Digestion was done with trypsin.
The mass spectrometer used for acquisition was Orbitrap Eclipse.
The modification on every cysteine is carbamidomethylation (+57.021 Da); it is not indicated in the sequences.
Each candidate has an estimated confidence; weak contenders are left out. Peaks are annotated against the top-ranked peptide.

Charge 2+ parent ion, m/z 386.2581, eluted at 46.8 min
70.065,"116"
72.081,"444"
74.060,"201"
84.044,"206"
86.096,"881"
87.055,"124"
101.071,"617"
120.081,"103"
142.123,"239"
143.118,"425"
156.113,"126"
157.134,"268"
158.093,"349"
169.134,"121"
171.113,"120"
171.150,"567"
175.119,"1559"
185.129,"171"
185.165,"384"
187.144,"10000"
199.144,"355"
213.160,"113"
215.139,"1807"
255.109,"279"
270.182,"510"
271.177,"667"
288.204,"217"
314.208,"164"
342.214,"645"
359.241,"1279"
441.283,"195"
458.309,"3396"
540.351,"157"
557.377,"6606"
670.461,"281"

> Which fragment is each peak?
- 175.12: y1
- 288.20: y2
- 359.24: y3
- 458.31: y4
- 557.38: y5
- 670.46: y6
- 215.14: b2
- 314.21: b3
- 158.09: y1-NH3
- 271.18: y2-NH3
- 342.21: y3-NH3
- 441.28: y4-NH3
- 540.35: y5-NH3
- 74.06: a1
- 187.14: a2
- 143.12: int. VA-CO
- 157.13: int. AL-CO
- 171.11: int. VA
- 171.15: int. VV-CO
- 185.13: int. AL
- 185.17: int. LV-CO
- 199.14: int. VV
- 213.16: int. LV
- 270.18: int. VVA
- 72.08: imm V
- 86.10: imm L/I

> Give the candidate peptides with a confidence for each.
1) TLVVALR (99%)

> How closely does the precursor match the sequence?
Error +0.3 ppm vs. calculated m/z 386.2580.

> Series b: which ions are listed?
b2 and b3.

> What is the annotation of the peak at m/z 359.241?
The identity of the m/z 359.241 peak is y3: the last 3 residues (ALR), charge 1+.